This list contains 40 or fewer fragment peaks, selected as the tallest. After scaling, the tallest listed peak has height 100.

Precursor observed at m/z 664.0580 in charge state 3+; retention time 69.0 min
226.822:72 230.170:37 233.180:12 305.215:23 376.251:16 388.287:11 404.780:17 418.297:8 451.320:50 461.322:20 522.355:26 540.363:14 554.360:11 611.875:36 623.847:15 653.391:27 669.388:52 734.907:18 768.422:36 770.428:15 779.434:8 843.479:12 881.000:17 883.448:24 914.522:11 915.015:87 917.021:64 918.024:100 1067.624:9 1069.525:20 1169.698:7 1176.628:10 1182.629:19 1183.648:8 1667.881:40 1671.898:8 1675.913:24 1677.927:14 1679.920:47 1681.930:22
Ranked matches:
1. (tmtpro)-AK(tmtpro)LWDDMAK(tmtpro) (prob. 99%)
Chemical formula: C72[13C]21H151N15[15N]6O23S
Calculated monoisotopic mass: 1989.1539 Da
Precursor mass error: -0.9 ppm
Intensity explained: 37%
Cleavages seen: 8 of 8
Observed mass: 1989.152 Da
Stretches of unproven order: none
What each peak is: 451.320 y1, 522.355 y2, 653.391 y3, 768.422 y4, 883.448 y5, 1069.525 y6, 376.251 b1, 404.780 b2(2+), 461.322 b3(2+), 554.360 b4(2+), 611.875 b5(2+), 669.388 b6(2+), 734.907 b7(2+), 770.428 b8(2+), 305.215 cleaved tag

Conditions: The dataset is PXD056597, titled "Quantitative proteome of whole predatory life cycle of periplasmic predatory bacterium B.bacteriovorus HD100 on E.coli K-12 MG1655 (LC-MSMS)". Sample origin: Bdellovibrio bacteriovorus HD100. Sample conditions: strain: HD100 and K-12 MG1655; material: cell pellet; genotype: wild type; medium: Ca/HEPES buffer. Digested with trypsin. Run on Orbitrap Fusion Lumos.